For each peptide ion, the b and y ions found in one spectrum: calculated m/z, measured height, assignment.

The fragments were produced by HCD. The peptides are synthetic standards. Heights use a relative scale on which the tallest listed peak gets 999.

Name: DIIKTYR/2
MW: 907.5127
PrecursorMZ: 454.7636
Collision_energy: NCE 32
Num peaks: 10
175.12 110 y1
229.12 380 b2
284.17 90 y4(2+)
338.18 70 y2
340.71 260 y5(2+)
342.20 20 b3
397.25 80 y6(2+)
439.23 549 y3
567.32 999 y4
680.41 809 y5

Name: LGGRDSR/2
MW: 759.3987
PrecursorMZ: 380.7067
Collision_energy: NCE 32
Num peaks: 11
171.11 60 b2
175.12 440 y1
228.13 10 b3
262.15 999 y2
295.65 30 y5(2+)
324.16 70 y6(2+)
377.18 80 y3
384.24 90 b4
499.26 480 b5
586.29 30 b6
647.32 20 y6

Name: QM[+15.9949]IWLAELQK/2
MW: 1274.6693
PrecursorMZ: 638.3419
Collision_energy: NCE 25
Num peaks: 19
147.11 150 y1
275.17 130 y2
276.10 300 b2
388.26 220 y3
389.19 130 b3
444.25 80 y7(2+)
500.79 90 y8(2+)
517.30 340 y4
574.31 30 y9(2+)
575.26 50 b4
588.34 999 y5
688.35 30 b5
701.42 919 y6
759.39 30 b6
887.50 879 y7
888.43 30 b7
1000.58 519 y8
1129.57 10 b9
1147.62 20 y9

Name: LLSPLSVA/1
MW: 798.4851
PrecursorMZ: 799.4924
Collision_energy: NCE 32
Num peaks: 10
189.12 40 y2
227.18 200 b2
276.16 110 y3
314.21 180 b3
411.26 150 b4
486.29 999 y5
524.34 120 b5
573.32 210 y6
611.38 110 b6
710.44 60 b7

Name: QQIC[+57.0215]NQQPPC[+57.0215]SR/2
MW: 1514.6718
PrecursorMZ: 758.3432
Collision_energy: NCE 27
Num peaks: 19
175.12 20 y1
257.12 90 b2
262.15 40 y2
370.21 70 b3
422.18 20 y3
519.23 130 y4
530.24 10 b4
573.74 30 y9(2+)
616.29 999 y5
644.28 50 b5
694.31 20 y11(2+)
744.35 150 y6
772.34 30 b6
872.40 60 y7
900.40 60 b7
986.45 110 y8
997.45 10 b8
1146.48 200 y9
1259.56 160 y10

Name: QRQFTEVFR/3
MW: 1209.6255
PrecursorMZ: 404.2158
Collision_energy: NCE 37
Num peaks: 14
175.12 999 y1
207.12 50 b3(2+)
285.17 619 b2
322.19 839 y2
413.23 579 b3
421.26 969 y3
541.79 40 y8(2+)
550.30 849 y4
560.29 240 b4
651.35 280 y5
661.34 60 b5
790.38 50 b6
798.41 40 y6
926.47 20 y7

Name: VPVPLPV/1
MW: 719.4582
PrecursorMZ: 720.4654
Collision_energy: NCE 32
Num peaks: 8
197.13 350 b2
215.14 999 y2
296.20 120 b3
393.25 100 b4
425.28 290 y4
506.33 190 b5
524.34 130 y5
621.40 30 y6

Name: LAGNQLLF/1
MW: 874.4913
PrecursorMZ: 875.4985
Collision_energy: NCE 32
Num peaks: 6
185.13 200 b2
242.15 250 b3
356.19 649 b4
484.25 999 b5
597.34 719 b6
710.42 120 b7

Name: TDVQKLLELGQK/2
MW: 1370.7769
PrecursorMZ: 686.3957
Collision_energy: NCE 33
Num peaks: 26
147.11 319 y1
217.08 829 b2
275.17 106 y2
316.15 468 b3
332.19 531 y3
444.21 234 b4
445.28 638 y4
464.26 21 b8(2+)
464.79 85 y8(2+)
520.80 106 b9(2+)
528.82 106 y9(2+)
572.30 85 b5
574.32 446 y5
578.36 468 y10(2+)
635.87 170 y11(2+)
685.39 298 b6
687.40 701 y6
798.47 149 b7
800.49 999 y7
927.51 170 b8
928.58 872 y8
1040.60 149 b9
1056.64 298 y9
1097.62 42 b10
1155.71 85 y10
1225.68 42 b11